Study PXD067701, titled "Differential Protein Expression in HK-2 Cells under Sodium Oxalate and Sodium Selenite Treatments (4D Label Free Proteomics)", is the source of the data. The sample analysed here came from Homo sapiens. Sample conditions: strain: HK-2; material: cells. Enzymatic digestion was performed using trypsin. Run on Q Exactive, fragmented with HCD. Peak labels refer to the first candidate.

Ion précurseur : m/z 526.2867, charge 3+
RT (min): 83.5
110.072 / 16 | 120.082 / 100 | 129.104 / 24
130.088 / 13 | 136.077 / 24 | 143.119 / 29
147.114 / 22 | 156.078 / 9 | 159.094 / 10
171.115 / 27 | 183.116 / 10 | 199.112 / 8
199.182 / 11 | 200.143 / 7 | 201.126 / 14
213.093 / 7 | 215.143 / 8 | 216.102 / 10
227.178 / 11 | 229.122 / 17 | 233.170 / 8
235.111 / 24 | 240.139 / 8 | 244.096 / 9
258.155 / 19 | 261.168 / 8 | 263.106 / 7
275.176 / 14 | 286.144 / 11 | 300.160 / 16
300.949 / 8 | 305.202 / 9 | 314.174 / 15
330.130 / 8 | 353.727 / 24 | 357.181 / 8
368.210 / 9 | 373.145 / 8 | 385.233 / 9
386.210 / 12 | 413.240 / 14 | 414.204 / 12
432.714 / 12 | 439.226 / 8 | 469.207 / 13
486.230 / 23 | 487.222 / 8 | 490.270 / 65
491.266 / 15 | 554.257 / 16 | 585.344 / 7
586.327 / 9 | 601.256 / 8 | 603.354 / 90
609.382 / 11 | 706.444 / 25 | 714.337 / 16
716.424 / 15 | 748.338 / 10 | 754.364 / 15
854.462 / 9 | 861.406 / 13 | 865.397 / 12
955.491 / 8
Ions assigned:
ion	m/z
imm F	120.082
y1-18	129.104
y1-17	130.088
y1	147.114
a2	201.126
b2	229.122
y2	275.176
b3	357.181
y3-17	386.210
b4-17	469.207
b4	486.230
y4	490.270
y5-18	585.344
y5-17	586.327
y5	603.354
b6	714.337
y6	716.424
b7	861.406
Candidate: LDQELDFILSQQK (confidence 99%)
PTMs: none | Formula: C70H113N17O24 | Monoisotopic mass: 1575.8144 Da | Precursor mass error: +15.1 ppm | Protein match: Nuclear pore glycoprotein p62 (NUP62, P37198) | Location: 389-401